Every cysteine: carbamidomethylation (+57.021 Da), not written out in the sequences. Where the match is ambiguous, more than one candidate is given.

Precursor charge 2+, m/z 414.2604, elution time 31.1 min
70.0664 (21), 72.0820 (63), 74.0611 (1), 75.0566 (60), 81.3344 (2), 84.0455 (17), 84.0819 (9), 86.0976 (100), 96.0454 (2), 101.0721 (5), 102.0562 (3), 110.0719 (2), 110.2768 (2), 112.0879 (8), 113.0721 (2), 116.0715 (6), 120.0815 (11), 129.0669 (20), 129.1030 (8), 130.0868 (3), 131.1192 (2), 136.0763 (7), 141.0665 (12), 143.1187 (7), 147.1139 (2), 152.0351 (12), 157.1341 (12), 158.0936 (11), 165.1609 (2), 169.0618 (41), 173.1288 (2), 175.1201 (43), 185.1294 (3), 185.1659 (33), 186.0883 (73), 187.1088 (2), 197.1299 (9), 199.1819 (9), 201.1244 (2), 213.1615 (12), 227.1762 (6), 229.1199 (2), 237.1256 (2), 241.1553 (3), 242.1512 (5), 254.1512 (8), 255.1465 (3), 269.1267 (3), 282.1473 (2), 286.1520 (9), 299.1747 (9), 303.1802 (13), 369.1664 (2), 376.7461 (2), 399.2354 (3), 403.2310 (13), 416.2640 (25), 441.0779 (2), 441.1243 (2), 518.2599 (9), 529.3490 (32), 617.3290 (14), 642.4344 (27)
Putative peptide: GQLLLQR (prob. 0.99)
Molecular formula: C36H66N12O10 | Monoisotopic mass: 826.5025 Da | Explained intensity: 52% | Protein: TATA box-binding protein-associated factor RNA polymerase I subunit C (TAF1C, Q15572) | Protein's organism: Homo sapiens | Neutral mass: 826.506 Da
Peak labels: 175.1201: y1, 303.1802: y2, 416.2640: y3, 529.3490: y4, 642.4344: y5, 186.0883: b2, 299.1747: b3, 286.1520: y2-NH3, 399.2354: y3-NH3, 169.0618: b2-NH3, 282.1473: b3-NH3, 158.0936: a2, 199.1819: int(LL-CO), 227.1762: int(LL), 242.1512: int(QL), 84.0455: imm(Q-NH3), 86.0976: imm(L/I), 101.0721: imm(Q), 112.0879: imm(R-NH3)

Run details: The sample was taken from Homo sapiens. Sample conditions: strain: Flp-In T-REx HEK293; material: cell lysate; genotype: stable expression of EGFP-CALCOCO1; treatment: bait: EGFP-CALCOCO1; extract: GFP immunoprecipitate. Protein cleavage by trypsin. Spectra from Q Exactive, fragmentation method HCD.